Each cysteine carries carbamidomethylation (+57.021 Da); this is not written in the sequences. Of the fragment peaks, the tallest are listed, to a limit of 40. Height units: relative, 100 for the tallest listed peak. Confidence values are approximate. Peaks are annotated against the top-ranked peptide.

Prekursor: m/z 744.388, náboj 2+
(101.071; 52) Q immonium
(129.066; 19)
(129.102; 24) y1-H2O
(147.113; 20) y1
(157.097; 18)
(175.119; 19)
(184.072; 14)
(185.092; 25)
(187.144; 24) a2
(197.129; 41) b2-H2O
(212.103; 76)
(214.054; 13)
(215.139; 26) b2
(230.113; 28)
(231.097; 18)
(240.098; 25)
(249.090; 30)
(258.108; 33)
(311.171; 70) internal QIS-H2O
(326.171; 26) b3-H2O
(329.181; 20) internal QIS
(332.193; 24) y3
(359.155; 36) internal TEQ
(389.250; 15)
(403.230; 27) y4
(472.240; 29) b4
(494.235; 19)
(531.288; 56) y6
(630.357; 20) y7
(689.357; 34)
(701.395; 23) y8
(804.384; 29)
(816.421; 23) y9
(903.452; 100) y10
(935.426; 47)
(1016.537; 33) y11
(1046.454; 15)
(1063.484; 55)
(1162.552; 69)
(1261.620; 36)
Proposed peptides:
1. ITEQISDAVGAAGQK, probability 99%
Mods: none; Formula: C62H106N18O24; Calculated monoisotopic mass: 1486.7627 Da; Intensity explained: 51%; Bonds covered: 10 of 14; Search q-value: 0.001; Neutral mass: 1486.761 Da; Cleavage: one end was not made by the enzyme; Order not shown by the fragments: I1-T2, E3-Q4, G10-A11, G13-Q14

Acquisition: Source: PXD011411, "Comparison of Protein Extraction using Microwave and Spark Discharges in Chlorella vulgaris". The sample derives from Chlorella vulgaris. Enzymatic digestion was performed using trypsin. The instrument in this experiment was Q Exactive; ions were fragmented by HCD.